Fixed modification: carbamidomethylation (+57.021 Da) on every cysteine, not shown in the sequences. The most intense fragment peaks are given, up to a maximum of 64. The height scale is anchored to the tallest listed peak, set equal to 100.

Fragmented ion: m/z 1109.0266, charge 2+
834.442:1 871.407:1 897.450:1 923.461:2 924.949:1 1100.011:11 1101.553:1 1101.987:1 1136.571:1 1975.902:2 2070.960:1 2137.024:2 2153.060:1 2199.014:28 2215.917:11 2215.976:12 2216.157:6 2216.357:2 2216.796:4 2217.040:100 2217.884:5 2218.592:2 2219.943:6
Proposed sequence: QLGADHVIISTDDSQM[+15.9949]EDVK
Certainty: toss-up, 60%
Close rivals: none
Fragment ions: 1975.902 y18, 834.442 b8, 2070.960 b19, 1100.011 prec-H2O 2+, 2217.040 prec

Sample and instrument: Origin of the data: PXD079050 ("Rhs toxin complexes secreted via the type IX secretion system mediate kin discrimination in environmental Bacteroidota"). The sample originates from Chryseobacterium nematophagum. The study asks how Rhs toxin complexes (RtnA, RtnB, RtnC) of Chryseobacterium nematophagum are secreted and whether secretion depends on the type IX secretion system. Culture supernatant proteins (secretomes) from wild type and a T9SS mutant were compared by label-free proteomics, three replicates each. Sample details: material: culture supernatant (secreted proteins); time: overnight culture; extract: TCA precipitation. The proteins had been digested by trypsin. What were the spectra measured on? timsTOF HT.